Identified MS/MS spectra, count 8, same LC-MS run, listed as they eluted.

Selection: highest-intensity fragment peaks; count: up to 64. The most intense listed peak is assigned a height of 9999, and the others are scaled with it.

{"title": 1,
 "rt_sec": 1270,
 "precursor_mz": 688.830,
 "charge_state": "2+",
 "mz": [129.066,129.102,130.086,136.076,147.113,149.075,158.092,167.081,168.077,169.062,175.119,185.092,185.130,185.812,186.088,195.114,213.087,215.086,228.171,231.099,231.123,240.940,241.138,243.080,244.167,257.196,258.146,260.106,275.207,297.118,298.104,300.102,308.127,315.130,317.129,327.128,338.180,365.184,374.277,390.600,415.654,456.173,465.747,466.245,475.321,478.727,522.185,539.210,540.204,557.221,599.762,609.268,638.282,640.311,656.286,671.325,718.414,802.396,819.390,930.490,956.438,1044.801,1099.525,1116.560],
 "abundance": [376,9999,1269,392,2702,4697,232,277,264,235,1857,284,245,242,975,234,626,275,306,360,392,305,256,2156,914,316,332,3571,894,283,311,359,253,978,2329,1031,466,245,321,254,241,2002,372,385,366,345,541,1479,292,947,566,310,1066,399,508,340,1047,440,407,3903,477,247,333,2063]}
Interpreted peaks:
* 129.10 = y_1-H2O
* 130.09 = y_1-NH3
* 147.11 = y_1
* 243.08 = b_2-NH3
* 257.20 = y_2-H2O
* 260.11 = b_2
* 275.21 = y_2
* 297.12 = QGE-H2O internal
* 300.10 = b_3-NH3
* 315.13 = QGE internal
* 317.13 = b_3
* 327.13 = PDN internal
* 374.28 = y_3
* 456.17 = EPDN internal
* 465.75 = y_8^2
* 466.25 = y_8^2 13C
* 475.32 = y_4
* 557.22 = PDNET internal
* 656.29 = PDNETV internal
* 718.41 = y_6
* 930.49 = y_8
* 1099.53 = y_10-NH3
* 1116.56 = y_10
Best hit: MQGEPDNETVKK isolated at M+1
Certainty: very high, 99%
Elemental formula: C56H94N16O22S | Calculated monoisotopic mass: 1374.6449 Da | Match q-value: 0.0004

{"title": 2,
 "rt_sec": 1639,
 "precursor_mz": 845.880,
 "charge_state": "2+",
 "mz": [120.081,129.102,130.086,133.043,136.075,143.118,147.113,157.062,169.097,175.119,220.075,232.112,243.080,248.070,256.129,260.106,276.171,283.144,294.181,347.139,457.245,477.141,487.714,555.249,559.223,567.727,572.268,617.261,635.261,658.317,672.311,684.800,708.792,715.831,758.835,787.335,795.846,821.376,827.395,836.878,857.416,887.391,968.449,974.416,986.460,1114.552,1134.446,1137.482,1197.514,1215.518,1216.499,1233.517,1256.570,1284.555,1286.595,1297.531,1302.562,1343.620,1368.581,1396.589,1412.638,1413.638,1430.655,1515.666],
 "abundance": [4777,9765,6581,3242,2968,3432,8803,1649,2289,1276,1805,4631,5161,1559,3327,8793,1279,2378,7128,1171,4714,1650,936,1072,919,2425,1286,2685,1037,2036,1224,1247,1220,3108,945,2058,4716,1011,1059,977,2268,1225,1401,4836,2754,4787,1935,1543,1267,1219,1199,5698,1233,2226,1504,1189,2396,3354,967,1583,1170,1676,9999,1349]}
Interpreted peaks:
* 120.08 = imm(F)
* 129.10 = y_1-H2O
* 130.09 = y_1-NH3
* 133.04 = imm(C(cam))
* 136.08 = imm(Y)
* 147.11 = y_1
* 220.08 = C(cam)S-CO internal
* 232.11 = a_2
* 248.07 = C(cam)S internal
* 260.11 = b_2
* 276.17 = y_2-H2O
* 294.18 = y_2
* 347.14 = b_3
* 457.25 = y_3
* 555.25 = y_4-NH3
* 572.27 = y_4
* 617.26 = b_11^2
* 672.31 = y_11^2
* 715.83 = y_12^2
* 787.34 = y_13-NH3^2
* 795.85 = y_13^2
* 857.42 = y_6
* 968.45 = y_7-H2O
* 986.46 = y_7
* 1114.55 = y_8
* 1216.50 = b_11-NH3
* 1233.52 = b_11
* 1286.60 = y_10
* 1343.62 = y_11
* 1368.58 = a_12
* 1396.59 = b_12
* 1412.64 = y_12-H2O
* 1413.64 = y_12-NH3
* 1430.66 = y_12
Best hit: VC(cam)SGGDKEREDYFK isolated at M+1
Certainty: very high, 99%
Elemental formula: C71H108N20O26S | Calculated monoisotopic mass: 1688.7464 Da | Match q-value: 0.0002

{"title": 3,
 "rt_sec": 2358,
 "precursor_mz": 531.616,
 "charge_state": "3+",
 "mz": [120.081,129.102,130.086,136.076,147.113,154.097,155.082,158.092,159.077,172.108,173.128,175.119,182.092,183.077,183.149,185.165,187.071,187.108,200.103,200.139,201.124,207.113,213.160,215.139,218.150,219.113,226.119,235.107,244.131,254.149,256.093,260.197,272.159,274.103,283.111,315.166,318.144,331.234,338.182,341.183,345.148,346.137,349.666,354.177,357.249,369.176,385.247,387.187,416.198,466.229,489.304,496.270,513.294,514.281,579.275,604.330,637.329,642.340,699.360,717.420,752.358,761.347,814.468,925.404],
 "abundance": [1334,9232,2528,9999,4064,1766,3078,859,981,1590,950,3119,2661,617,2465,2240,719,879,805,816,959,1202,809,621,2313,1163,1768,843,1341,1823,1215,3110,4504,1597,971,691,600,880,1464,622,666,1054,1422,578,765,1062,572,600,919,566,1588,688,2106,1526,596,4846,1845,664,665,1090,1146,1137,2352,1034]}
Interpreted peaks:
* 129.10 = y_1-H2O
* 130.09 = y_1-NH3
* 136.08 = imm(Y)
* 147.11 = y_1
* 172.11 = a_2
* 182.09 = b_2-H2O
* 183.08 = b_2-NH3
* 200.10 = b_2
* 200.14 = y_2-H2O
* 201.12 = y_2-NH3
* 218.15 = y_2
* 254.15 = GTI-H2O internal
* 256.09 = DGT-H2O internal
* 272.16 = GTI internal
* 274.10 = DGT internal
* 315.17 = ADK internal
* 331.23 = y_3
* 346.14 = b_3-NH3
* 387.19 = IDGT internal
* 489.30 = y_5
* 604.33 = y_6
* 717.42 = y_7
* 761.35 = b_7-NH3
* 814.47 = y_8
Best hit: QAYADKTPIDGTIAK isolated at M+1
Certainty: very high, 99%
Elemental formula: C70H114N18O24 | Calculated monoisotopic mass: 1590.8253 Da | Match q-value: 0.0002

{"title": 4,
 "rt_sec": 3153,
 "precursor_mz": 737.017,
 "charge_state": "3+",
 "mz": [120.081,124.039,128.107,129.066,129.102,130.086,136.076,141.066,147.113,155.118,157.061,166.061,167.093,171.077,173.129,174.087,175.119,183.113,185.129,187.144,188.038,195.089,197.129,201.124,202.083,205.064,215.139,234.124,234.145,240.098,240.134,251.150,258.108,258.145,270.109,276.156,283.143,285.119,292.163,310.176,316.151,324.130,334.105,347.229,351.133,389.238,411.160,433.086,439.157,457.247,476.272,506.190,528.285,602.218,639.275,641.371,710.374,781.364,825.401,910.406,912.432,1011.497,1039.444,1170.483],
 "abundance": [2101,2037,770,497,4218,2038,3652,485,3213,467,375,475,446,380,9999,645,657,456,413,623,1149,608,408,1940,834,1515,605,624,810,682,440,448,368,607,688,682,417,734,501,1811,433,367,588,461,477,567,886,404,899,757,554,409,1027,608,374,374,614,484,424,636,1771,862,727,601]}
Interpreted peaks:
* 120.08 = imm(F)
* 129.10 = y_1-H2O
* 130.09 = y_1-NH3
* 136.08 = imm(Y)
* 147.11 = y_1
* 167.09 = GH-CO internal
* 173.13 = a_2
* 183.11 = b_2-H2O
* 185.13 = IA internal
* 187.14 = TI-CO internal
* 195.09 = GH internal
* 197.13 = TI-H2O internal
* 201.12 = b_2
* 215.14 = TI internal
* 240.13 = KE-H2O internal
* 258.15 = KE internal
* 310.18 = y_2
* 316.15 = b_3
* 324.13 = EGH internal
* 439.16 = DEGH internal
* 457.25 = y_3
* 528.29 = y_4
* 639.28 = b_6
* 641.37 = y_5
* 912.43 = b_8-H2O
Best hit: TVDEGHYKEYDQTIAFYK isolated at M+2
Certainty: high, 90%
Elemental formula: C101H143N23O33 | Calculated monoisotopic mass: 2206.0219 Da | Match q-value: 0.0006

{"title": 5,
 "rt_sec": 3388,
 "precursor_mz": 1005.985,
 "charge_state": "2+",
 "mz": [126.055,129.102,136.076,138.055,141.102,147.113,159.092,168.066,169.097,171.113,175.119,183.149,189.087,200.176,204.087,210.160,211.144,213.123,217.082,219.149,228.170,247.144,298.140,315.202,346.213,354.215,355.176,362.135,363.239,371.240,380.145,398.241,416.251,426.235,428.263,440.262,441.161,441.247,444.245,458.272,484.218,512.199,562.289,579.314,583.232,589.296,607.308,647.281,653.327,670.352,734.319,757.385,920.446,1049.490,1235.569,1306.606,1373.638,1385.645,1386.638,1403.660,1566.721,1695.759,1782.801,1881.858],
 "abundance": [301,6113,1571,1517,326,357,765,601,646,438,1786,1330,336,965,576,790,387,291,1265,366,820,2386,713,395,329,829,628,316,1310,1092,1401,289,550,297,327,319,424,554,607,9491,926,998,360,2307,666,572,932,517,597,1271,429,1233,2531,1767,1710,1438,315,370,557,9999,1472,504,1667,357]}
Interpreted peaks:
* 136.08 = imm(Y)
* 141.10 = PA-CO internal
* 159.09 = imm(W)
* 169.10 = PA internal
* 175.12 = y_1
* 189.09 = SE-CO internal
* 200.18 = a_2
* 210.16 = b_2-H2O
* 211.14 = b_2-NH3
* 217.08 = SE internal
* 228.17 = b_2
* 315.20 = b_3
* 354.22 = y_3-NH3
* 355.18 = PAW internal
* 362.14 = SEY-H2O internal
* 371.24 = y_3
* 380.15 = SEY internal
* 416.25 = a_4
* 426.24 = b_4-H2O
* 440.26 = y_4-H2O
* 441.25 = y_4-NH3
* 444.25 = b_4
* 458.27 = y_4
* 484.22 = PAWE internal
* 579.31 = a_5
* 589.30 = b_5-H2O
* 607.31 = b_5
* 647.28 = PAWEY internal
* 653.33 = y_6-NH3
* 670.35 = y_6
* 734.32 = PAWEYS internal
* 757.39 = y_7
* 920.45 = y_8
* 1049.49 = y_9
* 1235.57 = y_10
* 1306.61 = y_11
* 1385.65 = y_12-H2O
* 1386.64 = y_12-NH3
* 1403.66 = y_12
* 1566.72 = y_13
* 1695.76 = y_14
* 1782.80 = y_15
* 1881.86 = y_16
Best hit: KVSEYPAWEYSPDSPVR isolated at M+1
Certainty: very high, 99%
Elemental formula: C92H132N22O29 | Calculated monoisotopic mass: 2008.9531 Da | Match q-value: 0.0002

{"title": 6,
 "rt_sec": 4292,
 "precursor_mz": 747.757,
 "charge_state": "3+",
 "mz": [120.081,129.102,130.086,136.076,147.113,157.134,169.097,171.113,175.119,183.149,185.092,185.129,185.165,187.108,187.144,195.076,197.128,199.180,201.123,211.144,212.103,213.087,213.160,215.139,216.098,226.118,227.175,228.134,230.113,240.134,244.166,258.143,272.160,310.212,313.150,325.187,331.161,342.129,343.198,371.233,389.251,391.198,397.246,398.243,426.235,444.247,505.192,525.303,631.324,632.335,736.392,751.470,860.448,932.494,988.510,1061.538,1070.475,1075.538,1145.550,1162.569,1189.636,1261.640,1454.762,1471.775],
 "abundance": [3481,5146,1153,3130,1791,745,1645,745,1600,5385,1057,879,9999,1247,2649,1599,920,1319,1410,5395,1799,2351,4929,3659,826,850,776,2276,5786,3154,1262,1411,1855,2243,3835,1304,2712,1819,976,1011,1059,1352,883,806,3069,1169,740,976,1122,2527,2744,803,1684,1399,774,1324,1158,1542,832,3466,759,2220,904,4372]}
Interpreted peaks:
* 129.10 = y_1-H2O
* 130.09 = y_1-NH3
* 147.11 = y_1
* 185.17 = a_2
* 213.16 = b_2
* 310.21 = PIV internal
* 313.15 = TQT-H2O internal
* 325.19 = QTI-H2O internal
* 331.16 = TQT internal
* 343.20 = QTI internal
* 389.25 = y_3
* 397.25 = PIVS internal
* 444.25 = TQTI internal
* 525.30 = b_5-H2O
* 631.32 = y_11^2
* 632.34 = y_5
* 736.39 = y_13^2
* 751.47 = b_7-H2O
* 860.45 = y_7
* 988.51 = y_8
* 1075.54 = y_9
* 1145.55 = y_10-NH3
* 1162.57 = y_10
* 1261.64 = y_11
* 1454.76 = y_13-NH3
* 1471.78 = y_13
Best hit: IVTQTIIPIVSSQIDNENKK isolated at M+1
Certainty: very high, 99%
Elemental formula: C98H170N26O33 | Calculated monoisotopic mass: 2239.2424 Da | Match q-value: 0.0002

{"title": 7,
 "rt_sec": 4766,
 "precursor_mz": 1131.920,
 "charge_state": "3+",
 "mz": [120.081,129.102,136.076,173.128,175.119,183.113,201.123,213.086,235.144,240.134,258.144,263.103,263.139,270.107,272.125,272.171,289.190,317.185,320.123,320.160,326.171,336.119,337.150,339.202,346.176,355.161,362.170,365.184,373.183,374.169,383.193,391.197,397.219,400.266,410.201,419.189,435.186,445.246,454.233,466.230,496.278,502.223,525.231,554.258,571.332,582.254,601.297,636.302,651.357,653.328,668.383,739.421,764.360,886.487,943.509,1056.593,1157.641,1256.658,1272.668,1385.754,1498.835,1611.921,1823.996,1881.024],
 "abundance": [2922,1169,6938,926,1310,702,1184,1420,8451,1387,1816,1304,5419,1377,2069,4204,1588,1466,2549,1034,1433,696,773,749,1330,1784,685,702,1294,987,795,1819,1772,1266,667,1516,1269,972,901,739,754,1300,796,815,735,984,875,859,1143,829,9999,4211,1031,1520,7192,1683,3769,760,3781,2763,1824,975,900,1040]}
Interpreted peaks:
* 120.08 = imm(F)
* 136.08 = imm(Y)
* 173.13 = VT-CO internal
* 175.12 = y_1
* 183.11 = VT-H2O internal
* 201.12 = VT internal
* 213.09 = PD internal
* 235.14 = a_2
* 240.13 = GVT-H2O internal
* 258.14 = GVT internal
* 263.10 = FD internal
* 263.14 = b_2
* 270.11 = GPD internal
* 272.13 = DGV internal
* 272.17 = y_2
* 320.12 = FDG internal
* 326.17 = PDL internal
* 362.17 = VFD internal
* 383.19 = GPDL internal
* 397.22 = PGNK internal
* 400.27 = y_3
* 419.19 = VFDG internal
* 525.23 = b_4
* 554.26 = a_5
* 571.33 = y_5
* 582.25 = b_5
* 651.36 = y_6-NH3
* 668.38 = y_6
* 739.42 = y_7
* 764.36 = b_7-H2O
* 886.49 = y_8
* 943.51 = y_9
* 1056.59 = y_10
* 1157.64 = y_11
* 1272.67 = y_12
* 1385.75 = y_13
* 1498.84 = y_14
* 1611.92 = y_15
* 1824.00 = y_17
* 1881.02 = y_18
Best hit: YVFDGVTVGIGGGSTTGPDLLIDTIGFAPGNKPR isolated at M+2
Certainty: very high, 99%
Elemental formula: C153H239N39O48 | Calculated monoisotopic mass: 3390.7460 Da | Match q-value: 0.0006

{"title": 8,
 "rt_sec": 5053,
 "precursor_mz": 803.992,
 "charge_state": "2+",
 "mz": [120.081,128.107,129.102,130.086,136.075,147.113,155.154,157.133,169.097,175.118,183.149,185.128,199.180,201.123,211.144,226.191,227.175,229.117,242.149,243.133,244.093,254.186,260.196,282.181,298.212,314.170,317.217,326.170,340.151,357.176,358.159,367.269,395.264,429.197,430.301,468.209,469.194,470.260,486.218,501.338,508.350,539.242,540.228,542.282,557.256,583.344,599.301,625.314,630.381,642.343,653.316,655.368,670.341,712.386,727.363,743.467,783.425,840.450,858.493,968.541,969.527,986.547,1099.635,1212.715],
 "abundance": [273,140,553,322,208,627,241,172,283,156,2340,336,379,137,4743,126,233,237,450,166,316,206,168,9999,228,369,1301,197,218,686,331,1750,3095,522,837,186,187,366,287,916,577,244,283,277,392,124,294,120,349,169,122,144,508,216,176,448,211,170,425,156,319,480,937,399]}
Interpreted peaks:
* 129.10 = y_1-H2O
* 130.09 = y_1-NH3
* 147.11 = y_1
* 157.13 = AL-CO internal
* 183.15 = a_2
* 185.13 = AL internal
* 199.18 = LI-CO internal
* 201.12 = DL-CO internal
* 211.14 = b_2
* 227.18 = LI internal
* 229.12 = DL internal
* 242.15 = IQ internal
* 243.13 = LE internal
* 244.09 = QD internal
* 254.19 = a_3
* 260.20 = y_2
* 282.18 = b_3
* 298.21 = ALI internal
* 314.17 = LEA internal
* 317.22 = y_3
* 340.15 = DLE-H2O internal
* 357.18 = IQD internal
* 358.16 = DLE internal
* 367.27 = a_4
* 395.26 = b_4
* 429.20 = DLEA internal
* 430.30 = y_4
* 470.26 = IIQD internal
* 486.22 = QDLE internal
* 501.34 = y_5
* 508.35 = b_5
* 630.38 = y_6
* 743.47 = y_7
* 858.49 = y_8
* 968.54 = y_9-H2O
* 969.53 = y_9-NH3
* 986.55 = y_9
* 1099.64 = y_10
* 1212.72 = y_11
Best hit: (+26)-LAALIIQDLEAIGLK
Certainty: high, 90%
Calculated monoisotopic mass: 1605.9705 Da | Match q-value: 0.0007

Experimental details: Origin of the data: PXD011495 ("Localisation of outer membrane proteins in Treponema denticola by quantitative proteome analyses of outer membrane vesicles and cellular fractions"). The sample under study is from Treponema denticola ATCC 35405. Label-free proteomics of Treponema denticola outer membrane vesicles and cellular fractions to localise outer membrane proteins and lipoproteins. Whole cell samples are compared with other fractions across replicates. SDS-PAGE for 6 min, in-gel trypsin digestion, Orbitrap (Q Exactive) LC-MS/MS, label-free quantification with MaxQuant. The sample: strain: ATCC 35405. The digest was prepared with trypsin. Spectra were acquired on Q Exactive.